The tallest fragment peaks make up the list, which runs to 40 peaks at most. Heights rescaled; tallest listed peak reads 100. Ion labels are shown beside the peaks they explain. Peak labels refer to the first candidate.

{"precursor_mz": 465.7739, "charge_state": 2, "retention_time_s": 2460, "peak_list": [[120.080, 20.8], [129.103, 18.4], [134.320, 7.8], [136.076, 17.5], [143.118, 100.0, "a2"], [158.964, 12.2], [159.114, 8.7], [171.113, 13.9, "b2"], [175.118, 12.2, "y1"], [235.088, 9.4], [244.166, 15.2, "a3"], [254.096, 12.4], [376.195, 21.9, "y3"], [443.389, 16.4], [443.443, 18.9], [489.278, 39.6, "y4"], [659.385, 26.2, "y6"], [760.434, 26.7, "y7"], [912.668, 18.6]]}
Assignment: GITGILSNR
Chance of being right: 0.99
Theoretical neutral mass: 929.5294 Da | Mass error: +4.1 ppm | Share of listed intensity explained: 61% | Cleavages seen: 5 of 8 | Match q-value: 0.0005 | Observed mass: 929.533 Da | Residues whose order the peaks leave open: G1-I2, G4-I5, S7-N8

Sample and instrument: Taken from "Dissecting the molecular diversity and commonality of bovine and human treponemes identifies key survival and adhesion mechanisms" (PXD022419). Sample conditions: material: cell pellet. Proteins were subjected to digestion with trypsin. The measurements were made on Q Exactive.